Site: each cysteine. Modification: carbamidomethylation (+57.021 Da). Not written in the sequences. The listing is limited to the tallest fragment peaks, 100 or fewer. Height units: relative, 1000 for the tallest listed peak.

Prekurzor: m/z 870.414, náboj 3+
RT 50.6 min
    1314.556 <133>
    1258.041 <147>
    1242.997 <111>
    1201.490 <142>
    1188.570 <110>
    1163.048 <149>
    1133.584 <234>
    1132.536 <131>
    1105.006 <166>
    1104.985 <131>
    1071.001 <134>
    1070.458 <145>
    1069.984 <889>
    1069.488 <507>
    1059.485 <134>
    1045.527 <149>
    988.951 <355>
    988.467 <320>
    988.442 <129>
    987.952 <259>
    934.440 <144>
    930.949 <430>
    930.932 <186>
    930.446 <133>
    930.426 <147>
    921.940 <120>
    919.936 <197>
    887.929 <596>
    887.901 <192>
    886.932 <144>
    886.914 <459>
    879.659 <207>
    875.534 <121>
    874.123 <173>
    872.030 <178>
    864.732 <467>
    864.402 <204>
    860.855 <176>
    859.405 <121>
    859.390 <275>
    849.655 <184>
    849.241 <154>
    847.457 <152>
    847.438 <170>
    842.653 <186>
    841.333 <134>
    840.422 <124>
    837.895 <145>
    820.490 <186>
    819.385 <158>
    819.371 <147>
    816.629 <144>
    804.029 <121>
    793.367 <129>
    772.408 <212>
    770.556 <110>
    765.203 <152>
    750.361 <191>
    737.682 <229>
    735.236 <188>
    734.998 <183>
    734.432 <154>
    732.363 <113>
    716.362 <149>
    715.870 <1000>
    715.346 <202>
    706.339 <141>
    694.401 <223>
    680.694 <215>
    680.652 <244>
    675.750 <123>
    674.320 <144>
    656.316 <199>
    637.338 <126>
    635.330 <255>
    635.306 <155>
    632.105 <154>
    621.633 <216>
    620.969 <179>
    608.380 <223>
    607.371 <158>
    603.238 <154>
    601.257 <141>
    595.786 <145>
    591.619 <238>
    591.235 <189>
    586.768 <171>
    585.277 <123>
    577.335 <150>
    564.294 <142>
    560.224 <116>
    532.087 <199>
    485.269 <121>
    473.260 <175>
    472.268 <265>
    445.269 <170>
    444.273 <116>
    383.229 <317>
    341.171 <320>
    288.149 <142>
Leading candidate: LSSLAYDSPPDYLQTVSHPEAYR [strong, 90%]
Modifications: none
Intensity explained: 24%
Bonds covered: 10 of 22
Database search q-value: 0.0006
Measured neutral mass: 2608.220 Da
Stretches of unproven order: L1-S3, P10-D11, Y12-V16, S17-H18, P19-R23
Peak assignments:
635.31 → y5
859.41 → y7
732.36 → y12^2
886.93 → y15^2
930.45 → y16^2
987.95 → y17^2
1069.49 → y18^2
1105.01 → y19^2
288.15 → b3
472.27 → b5
635.33 → b6
750.36 → b7
934.44 → b9
585.28 → y10-18^2
921.94 → y16-17^2
383.23 → b4-18
819.39 → b8-18
864.40 → parent-18^3
864.73 → parent-17^3
1069.98 → y18^2 M+1

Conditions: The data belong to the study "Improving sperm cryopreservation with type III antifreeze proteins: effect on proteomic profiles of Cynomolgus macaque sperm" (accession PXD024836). Conditions of this sample: organism: Macaca fascicularis; material: sperm. Proteins were cut into peptides with trypsin. The instrument in this experiment was timsTOF Pro.